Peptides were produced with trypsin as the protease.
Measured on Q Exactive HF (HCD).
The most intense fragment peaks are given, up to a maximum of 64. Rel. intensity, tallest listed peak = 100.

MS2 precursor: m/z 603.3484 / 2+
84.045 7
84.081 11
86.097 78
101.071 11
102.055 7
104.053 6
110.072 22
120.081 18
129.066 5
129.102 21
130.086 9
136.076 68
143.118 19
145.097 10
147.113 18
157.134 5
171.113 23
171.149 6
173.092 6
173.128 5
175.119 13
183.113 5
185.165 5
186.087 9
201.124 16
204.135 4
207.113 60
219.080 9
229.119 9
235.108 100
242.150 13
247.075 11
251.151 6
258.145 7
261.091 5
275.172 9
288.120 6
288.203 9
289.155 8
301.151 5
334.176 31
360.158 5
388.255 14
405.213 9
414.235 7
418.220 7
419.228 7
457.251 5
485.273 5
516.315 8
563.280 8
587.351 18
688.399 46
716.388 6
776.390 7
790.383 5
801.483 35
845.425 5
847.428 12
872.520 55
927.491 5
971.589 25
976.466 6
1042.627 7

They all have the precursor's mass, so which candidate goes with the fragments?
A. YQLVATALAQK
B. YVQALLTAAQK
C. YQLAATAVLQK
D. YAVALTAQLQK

The peptide is YAVALTAQLQK (D). Matching b and y ions: 5 for A, 4 for B, 6 for C and 13 for D.

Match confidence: 99%
Assigned peaks:
y1	147.11
y2	275.17
y3	388.26
y4	516.32
y5	587.35
y6	688.40
y7	801.48
y8	872.52
y9	971.59
y10	1042.63
b2	235.11
b3	334.18
b4	405.21
y1-H2O	129.10
y1-NH3	130.09
y2-NH3	258.15
a2	207.11
internal-AV-CO	143.12
internal-TA-CO	145.10
internal-AV	171.11
internal-TA	173.09
internal-QL	242.15
internal-TAQ	301.15
internal-LTAQ	414.24
Imm-Q-NH3	84.05
Imm-K-NH3	84.08
Imm-L/I	86.10
Imm-Q	101.07
Imm-Y	136.08